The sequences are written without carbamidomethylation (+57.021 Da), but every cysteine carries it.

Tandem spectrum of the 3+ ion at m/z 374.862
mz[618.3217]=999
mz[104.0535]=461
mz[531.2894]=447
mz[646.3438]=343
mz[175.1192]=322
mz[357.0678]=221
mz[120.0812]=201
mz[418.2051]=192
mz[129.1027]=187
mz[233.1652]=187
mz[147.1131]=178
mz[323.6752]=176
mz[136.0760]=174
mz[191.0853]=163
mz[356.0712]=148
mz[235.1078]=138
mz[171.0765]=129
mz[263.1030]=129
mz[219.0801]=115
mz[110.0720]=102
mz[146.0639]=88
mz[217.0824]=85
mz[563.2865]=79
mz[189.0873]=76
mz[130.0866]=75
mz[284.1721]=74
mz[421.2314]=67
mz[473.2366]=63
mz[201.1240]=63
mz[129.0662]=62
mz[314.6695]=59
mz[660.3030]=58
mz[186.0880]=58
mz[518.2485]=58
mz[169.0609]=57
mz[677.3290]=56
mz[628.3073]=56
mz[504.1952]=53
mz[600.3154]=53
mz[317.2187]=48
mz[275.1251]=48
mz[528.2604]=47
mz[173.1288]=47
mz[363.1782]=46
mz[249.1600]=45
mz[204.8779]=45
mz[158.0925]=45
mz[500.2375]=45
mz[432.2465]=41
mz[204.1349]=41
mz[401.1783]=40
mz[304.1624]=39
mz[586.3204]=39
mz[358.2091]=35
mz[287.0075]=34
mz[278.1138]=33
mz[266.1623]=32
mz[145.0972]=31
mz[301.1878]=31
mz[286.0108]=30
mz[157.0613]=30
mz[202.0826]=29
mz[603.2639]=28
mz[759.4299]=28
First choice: TDFIPQHHK
How sure: very high, 99%
Protein's organism: Homo sapiens
Order taken from the database: T1-D2, P5-Q6
Annotated peaks:
mz[618.3217]=999 = ?
mz[104.0535]=461 = ?
mz[531.2894]=447 = ?
mz[646.3438]=343 = y5
mz[175.1192]=322 = ?
mz[357.0678]=221 = ?
mz[120.0812]=201 = imm F
mz[418.2051]=192 = ?
mz[129.1027]=187 = y1-H2O
mz[233.1652]=187 = ?
mz[147.1131]=178 = y1
mz[323.6752]=176 = y5++
mz[136.0760]=174 = ?
mz[191.0853]=163 = ?
mz[356.0712]=148 = ?
mz[235.1078]=138 = ?
mz[171.0765]=129 = ?
mz[263.1030]=129 = ?
mz[219.0801]=115 = ?
mz[110.0720]=102 = imm H
mz[146.0639]=88 = ?
mz[217.0824]=85 = b2
mz[563.2865]=79 = ?
mz[189.0873]=76 = a2
mz[130.0866]=75 = y1-NH3
mz[284.1721]=74 = y2
mz[421.2314]=67 = y3
mz[473.2366]=63 = ?
mz[201.1240]=63 = ?
mz[129.0662]=62 = ?
mz[314.6695]=59 = ?
mz[660.3030]=58 = ?
mz[186.0880]=58 = ?
mz[518.2485]=58 = ?
mz[169.0609]=57 = ?
mz[677.3290]=56 = ?
mz[628.3073]=56 = ?
mz[504.1952]=53 = ?
mz[600.3154]=53 = ?
mz[317.2187]=48 = ?
mz[275.1251]=48 = ?
mz[528.2604]=47 = ?
mz[173.1288]=47 = ?
mz[363.1782]=46 = ?
mz[249.1600]=45 = ?
mz[204.8779]=45 = ?
mz[158.0925]=45 = ?
mz[500.2375]=45 = ?
mz[432.2465]=41 = ?
mz[204.1349]=41 = ?
mz[401.1783]=40 = ?
mz[304.1624]=39 = ?
mz[586.3204]=39 = ?
mz[358.2091]=35 = ?
mz[287.0075]=34 = ?
mz[278.1138]=33 = ?
mz[266.1623]=32 = y2-H2O
mz[145.0972]=31 = ?
mz[301.1878]=31 = ?
mz[286.0108]=30 = ?
mz[157.0613]=30 = ?
mz[202.0826]=29 = ?
mz[603.2639]=28 = ?
mz[759.4299]=28 = y6

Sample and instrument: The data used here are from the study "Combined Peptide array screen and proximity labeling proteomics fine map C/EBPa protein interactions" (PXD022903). Sample organism: Homo sapiens. Sample details: strain: NB4; material: cells; extract: neutravidin pulldown of biotinylated proteins; method: BioID, label-free DDA, Q Exactive HF-X. The peptides come from proteins digested with trypsin. Frag. method: HCD.